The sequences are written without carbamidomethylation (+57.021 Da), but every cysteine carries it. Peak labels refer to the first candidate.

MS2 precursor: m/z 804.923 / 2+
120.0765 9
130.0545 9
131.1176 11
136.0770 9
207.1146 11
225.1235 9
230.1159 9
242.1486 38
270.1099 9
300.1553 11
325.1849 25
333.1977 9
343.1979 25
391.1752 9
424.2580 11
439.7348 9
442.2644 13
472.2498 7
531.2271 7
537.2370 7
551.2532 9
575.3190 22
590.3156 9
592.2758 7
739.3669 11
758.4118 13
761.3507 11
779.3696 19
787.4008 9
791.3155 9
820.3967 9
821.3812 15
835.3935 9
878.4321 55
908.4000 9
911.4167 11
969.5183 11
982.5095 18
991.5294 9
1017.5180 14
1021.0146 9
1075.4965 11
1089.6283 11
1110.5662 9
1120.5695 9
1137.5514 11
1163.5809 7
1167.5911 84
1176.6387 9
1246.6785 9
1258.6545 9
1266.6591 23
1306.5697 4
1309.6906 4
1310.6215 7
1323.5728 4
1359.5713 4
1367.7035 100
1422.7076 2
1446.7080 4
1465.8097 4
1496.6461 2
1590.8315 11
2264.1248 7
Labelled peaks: {"333.1977": "y2 +WK", "575.3190": "y4 +EI", "982.5095": "y7 +YMI", "1110.5662": "y8 +Q", "1167.5911": "y9 +G", "1266.6591": "y10 +V", "1367.7035": "y11 +T", "242.1486": "b2 +IQ", "343.1979": "b3 +T", "442.2644": "b4 +V", "1163.5809": "b10", "225.1235": "b2-17", "325.1849": "b3-18", "424.2580": "b4-18", "1017.5180": "b9-17", "1258.6545": "b11-18", "230.1159": "internal QT", "537.2370": "internal YMIE", "136.0770": "immonium Y"}
Matches:
1) IQTVGQYMIEIWK (confidence 0.99)
PTMs: none; Molecular formula: C75H117N17O20S; Theoretical neutral mass: 1607.8382 Da; Observed mass: 1607.831 Da; Order taken from the database: I1-Q2, Y7-I9, W12-K13

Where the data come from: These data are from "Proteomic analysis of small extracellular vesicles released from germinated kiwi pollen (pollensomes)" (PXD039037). The sample was taken from Actinidia chinensis. Conditions of this sample: material: extracellular vesicles from pollen; treatment: germinated pollen; medium: germination medium (10% sucrose, boric acid, calcium nitrate). Proteins were cut into peptides with trypsin. Analysis was carried out on TripleTOF 6600.